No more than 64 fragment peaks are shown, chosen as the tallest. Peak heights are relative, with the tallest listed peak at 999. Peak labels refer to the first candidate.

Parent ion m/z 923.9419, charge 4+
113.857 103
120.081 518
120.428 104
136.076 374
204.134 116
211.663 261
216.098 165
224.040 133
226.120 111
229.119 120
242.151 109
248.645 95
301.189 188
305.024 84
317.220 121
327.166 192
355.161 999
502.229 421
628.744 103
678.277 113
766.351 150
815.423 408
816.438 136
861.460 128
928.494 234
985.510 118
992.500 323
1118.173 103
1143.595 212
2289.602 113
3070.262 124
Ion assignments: y3+ +GPK 301.189, y8+ 815.423, y9+ +I 928.494, y11+ +SQ 1143.595, b4+ 355.161, b5+ +F 502.229, b7+ +YT 766.351, y5-H2O++ 242.151, a4+ 327.166, int. SQ 216.098, int. PQ 226.120, int. VE 229.119, immonium F 120.081, immonium Y 136.076
First choice: SN[Ammonia-loss]GLFYTPDAEDPQFTDVVEIDLSQIEANLSGPK
Probability: 35%
Not ruled out: another sequence or form (prob. 65%)

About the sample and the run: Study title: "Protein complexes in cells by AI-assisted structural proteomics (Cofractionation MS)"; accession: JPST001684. Sample from Bacillus subtilis subsp. subtilis str. 168. Recorded for this sample: strain: 168. The peptides come from proteins digested with trypsin. The spectra were recorded on Q Exactive.